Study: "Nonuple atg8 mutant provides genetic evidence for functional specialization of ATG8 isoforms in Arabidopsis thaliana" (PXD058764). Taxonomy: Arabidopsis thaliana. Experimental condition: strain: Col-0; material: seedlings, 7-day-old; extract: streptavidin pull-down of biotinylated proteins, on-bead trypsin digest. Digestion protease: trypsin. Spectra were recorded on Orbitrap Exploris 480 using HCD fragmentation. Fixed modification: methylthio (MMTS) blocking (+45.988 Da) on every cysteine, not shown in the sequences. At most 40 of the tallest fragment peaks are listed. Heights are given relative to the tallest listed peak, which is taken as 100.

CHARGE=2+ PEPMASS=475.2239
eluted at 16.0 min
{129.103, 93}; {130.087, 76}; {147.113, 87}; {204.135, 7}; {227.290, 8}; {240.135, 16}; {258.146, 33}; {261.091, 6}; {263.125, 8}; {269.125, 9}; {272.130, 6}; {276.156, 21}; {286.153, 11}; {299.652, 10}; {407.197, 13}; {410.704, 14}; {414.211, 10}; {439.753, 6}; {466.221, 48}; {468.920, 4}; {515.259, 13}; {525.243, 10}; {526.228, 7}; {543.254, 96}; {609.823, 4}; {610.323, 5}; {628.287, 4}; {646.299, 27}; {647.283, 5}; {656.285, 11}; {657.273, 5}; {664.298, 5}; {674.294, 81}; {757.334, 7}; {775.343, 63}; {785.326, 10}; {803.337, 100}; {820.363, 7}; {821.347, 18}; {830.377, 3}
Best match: ERQEMEK 99%
Elemental formula: C37H64N12O15S; Calculated mass: 948.4335 Da; Share of listed intensity explained: 89%; Cleavages seen: 6 of 6; Observed mass: 948.433 Da
Fragment annotation: y1 at 147.113 | y2 at 276.156 | y3 at 407.197 | y5 at 664.298 | y6²⁺ at 410.704 | b2 at 286.153 | b3 at 414.211 | b4 at 543.254 | b4²⁺ at 272.130 | b5 at 674.294 | b6 at 803.337 | y1-H2O at 129.103 | y1-NH3 at 130.087 | y2-H2O at 258.146 | b2-NH3 at 269.125 | b4-H2O at 525.243 | b4-NH3 at 526.228 | b4-H2O²⁺ at 263.125 | b5-H2O at 656.285 | b5-NH3 at 657.273 | b6-H2O at 785.326 | a4 at 515.259 | a5 at 646.299 | a6 at 775.343 | prec-H2O²⁺ at 466.221 | int. EM at 261.091